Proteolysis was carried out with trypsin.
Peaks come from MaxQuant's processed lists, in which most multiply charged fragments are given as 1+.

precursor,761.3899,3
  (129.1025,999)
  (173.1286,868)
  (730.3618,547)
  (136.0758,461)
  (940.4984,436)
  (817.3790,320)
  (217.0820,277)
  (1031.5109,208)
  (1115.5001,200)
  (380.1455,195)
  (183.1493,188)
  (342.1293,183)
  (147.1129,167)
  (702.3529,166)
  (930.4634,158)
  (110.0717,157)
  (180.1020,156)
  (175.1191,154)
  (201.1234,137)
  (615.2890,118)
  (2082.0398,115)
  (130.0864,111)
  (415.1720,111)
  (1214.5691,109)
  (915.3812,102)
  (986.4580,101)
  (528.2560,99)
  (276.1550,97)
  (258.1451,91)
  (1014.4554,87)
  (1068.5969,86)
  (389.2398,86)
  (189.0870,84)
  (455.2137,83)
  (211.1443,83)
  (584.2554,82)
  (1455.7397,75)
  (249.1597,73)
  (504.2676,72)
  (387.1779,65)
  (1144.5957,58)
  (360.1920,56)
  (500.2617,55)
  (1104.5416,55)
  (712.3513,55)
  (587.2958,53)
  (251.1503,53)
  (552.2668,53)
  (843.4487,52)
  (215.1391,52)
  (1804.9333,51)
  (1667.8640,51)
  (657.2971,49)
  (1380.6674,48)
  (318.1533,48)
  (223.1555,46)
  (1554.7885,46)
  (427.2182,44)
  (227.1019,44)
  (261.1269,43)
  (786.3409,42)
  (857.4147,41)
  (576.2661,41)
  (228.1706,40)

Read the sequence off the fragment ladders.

Since the precursor at m/z 761.3899 has charge 3+, its neutral mass is 2281.148 Da.

The y series goes from the C-terminus, and its starting value is water plus a proton (19.018):
y1 147.1129: +128.0951 = K
y2 276.1550: +129.0421 = E
y3 389.2398: +113.0848 = L/I
y4 504.2676: +115.0278 = D
y6 730.3618: +226.0942 = tentatively E + P, order unknown
y7 843.4487: +113.0869 = L/I
y8 940.4984: +97.0497 = P
y9 1068.5969: +128.0985 = K
y? 1554.7885: +486.1916 = residues not identified by this step
y? 1667.8640: +113.0755 = L/I
y? 1804.9333: +137.0693 = H
y? 2082.0398: +277.1065 = tentatively N + Y, order unknown
Last y ion to MH+: 200.12 = tentatively L/I + S, or T + V, order unknown

The b-ion series, read from the N-terminus, with a start of 1.007 (one proton):
b2 201.1234: +200.1161 = tentatively L/I + S, or T + V, order unknown
b3 258.1451: +57.0217 = G
b? 615.2890: +357.1439 = residues not identified by this step
b? 857.4147: +242.1257 = tentatively E + L/I, or K + N, order unknown
b? 986.4580: +129.0433 = E
b? 1115.5001: +129.0421 = E
b? 1214.5691: +99.0690 = V

Across the two ladders, b 258.1451 to the complement of y 1804.9333: 220.08 = tentatively G + Y, order unknown
Across the two ladders, b 857.4147 to the complement of y 1554.7885: 129.04 = E

Putting the steps together: {200.1161}G{220.08}HLEEEVKPL{226.0942}DLEK. This is not a full sequence. L stands for leucine or isoleucine, which have the same mass.

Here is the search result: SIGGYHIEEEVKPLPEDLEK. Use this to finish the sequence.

Gap 200.1161 -> SI (200.116)
Gap 220.08 -> GY (220.085)
Gap 226.0942 -> PE (226.095)
The peptide's calculated mass is 2281.148 Da.

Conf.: 99%
Fragment matches:
110.0717,H immonium
129.1025,y_1-H2O
130.0864,y_1-NH3
136.0758,Y immonium
147.1129,y_1
173.1286,a_2
183.1493,internal PL-CO
201.1234,b_2
211.1443,internal PL
223.1555,internal HI-CO
227.1019,internal PE
228.1706,internal VK
251.1503,internal HI
258.1451,b_3
276.1550,y_2
342.1293,internal PED
389.2398,y_3
415.1720,internal GGYH
455.2137,internal LPED
504.2676,y_4
552.2668,internal PLPED
584.2554,internal PEDLE
587.2958,a_6
615.2890,b_6
712.3513,y_6-H2O
730.3618,y_6
843.4487,y_7
857.4147,b_8
940.4984,y_8
986.4580,b_9
1068.5969,y_9
1115.5001,b_10
1214.5691,b_11
1554.7885,y_13
1667.8640,y_14
1804.9333,y_15
2082.0398,y_18